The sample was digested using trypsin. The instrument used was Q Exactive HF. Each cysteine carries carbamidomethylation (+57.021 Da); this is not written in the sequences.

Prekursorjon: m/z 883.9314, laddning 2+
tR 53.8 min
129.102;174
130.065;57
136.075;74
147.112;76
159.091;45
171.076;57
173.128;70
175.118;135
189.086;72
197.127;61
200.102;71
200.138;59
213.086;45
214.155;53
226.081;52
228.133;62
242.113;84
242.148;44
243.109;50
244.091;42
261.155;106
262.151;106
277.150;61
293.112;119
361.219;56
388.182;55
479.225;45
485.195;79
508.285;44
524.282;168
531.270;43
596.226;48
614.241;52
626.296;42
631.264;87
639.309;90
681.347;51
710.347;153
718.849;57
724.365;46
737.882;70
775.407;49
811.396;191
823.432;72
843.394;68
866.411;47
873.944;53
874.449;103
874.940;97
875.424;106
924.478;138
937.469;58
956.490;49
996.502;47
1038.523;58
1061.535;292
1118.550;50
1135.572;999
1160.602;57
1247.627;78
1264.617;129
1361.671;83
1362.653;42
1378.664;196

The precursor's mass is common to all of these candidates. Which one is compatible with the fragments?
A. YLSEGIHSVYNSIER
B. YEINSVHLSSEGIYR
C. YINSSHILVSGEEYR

The answer is B, YEINSVHLSSEGIYR. Matching b and y ions: 2 for A, 15 for B and 2 for C.

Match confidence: fairly confident, 90%
Peak labels:
y_1	175.12
y_4	508.29
y_6	724.37
y_7	811.40
y_8	924.48
y_9	1061.54
y_9 2+	531.27
y_10	1160.60
y_11	1247.63
y_12	1361.67
y_12 2+	681.35
y_13 2+	737.88
b_2	293.11
b_7	843.39
b_8	956.49
b_3-H2O	388.18
prec-H2O 2+	874.94
prec-NH3 2+	875.42
imm(Y)	136.08
Looks chimeric with: TSAQNEPTNLADYVSR/2 at m/z 883.42, with b_2 189.09, y_2 262.15, y_3 361.22, y_4 524.28, b_6 631.26, y_5 639.31, y_6 710.35, y_7 823.43, y_8 937.47, y_9 1038.52, y_10 1135.57, y_11 1264.62, y_12 1378.66